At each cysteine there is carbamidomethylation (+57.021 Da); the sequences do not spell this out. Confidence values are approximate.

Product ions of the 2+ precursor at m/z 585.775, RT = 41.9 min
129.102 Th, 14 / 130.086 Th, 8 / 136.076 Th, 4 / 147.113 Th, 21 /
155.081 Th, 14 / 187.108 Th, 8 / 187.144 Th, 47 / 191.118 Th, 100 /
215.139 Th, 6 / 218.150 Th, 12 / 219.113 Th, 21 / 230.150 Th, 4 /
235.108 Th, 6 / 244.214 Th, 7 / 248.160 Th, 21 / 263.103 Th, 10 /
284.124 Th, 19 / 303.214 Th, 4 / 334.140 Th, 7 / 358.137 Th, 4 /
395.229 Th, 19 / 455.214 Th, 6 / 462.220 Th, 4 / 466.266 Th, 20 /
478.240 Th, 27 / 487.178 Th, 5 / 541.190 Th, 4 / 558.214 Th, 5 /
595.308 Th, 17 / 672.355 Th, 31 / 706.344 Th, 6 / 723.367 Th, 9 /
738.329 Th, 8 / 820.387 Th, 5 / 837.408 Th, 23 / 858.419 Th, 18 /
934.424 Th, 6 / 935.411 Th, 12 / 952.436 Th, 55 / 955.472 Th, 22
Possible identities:
  AFDNQEAFTK [almost certain, 99%]
Formula: C52H75N13O18
Calculated mass: 1169.5353 Da
Residues the ladder does not order: A1-F2
Interpreted peaks: y1 +K = 147.11, y2 +T = 248.16, y3 +F = 395.23, y4 +A = 466.27, y5 +E = 595.31, y6 +Q = 723.37, y7 +N = 837.41, y8 +D = 952.44, b2 +AF = 219.11, b3 +D = 334.14, y1-H2O = 129.10, y1-NH3 = 130.09, y2-H2O = 230.15, y6-NH3 = 706.34, y7-NH3 = 820.39, y8-H2O = 934.42, y8-NH3 = 935.41, a2 = 191.12, int FD-CO = 235.11, int FD = 263.10, int DNQ = 358.14, int DNQE = 487.18

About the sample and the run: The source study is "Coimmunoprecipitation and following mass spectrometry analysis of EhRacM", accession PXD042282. The sample was taken from Entamoeba histolytica HM-1:IMSS. Recorded for this sample: strain: HM-1:IMSS; material: trophozoites; genotype: empty vector (pEhEx-HA mock); treatment: DSP crosslinking; medium: BIS medium; extract: anti-HA co-immunoprecipitation eluate. The digesting enzyme was trypsin. Instrument: Orbitrap Fusion Lumos.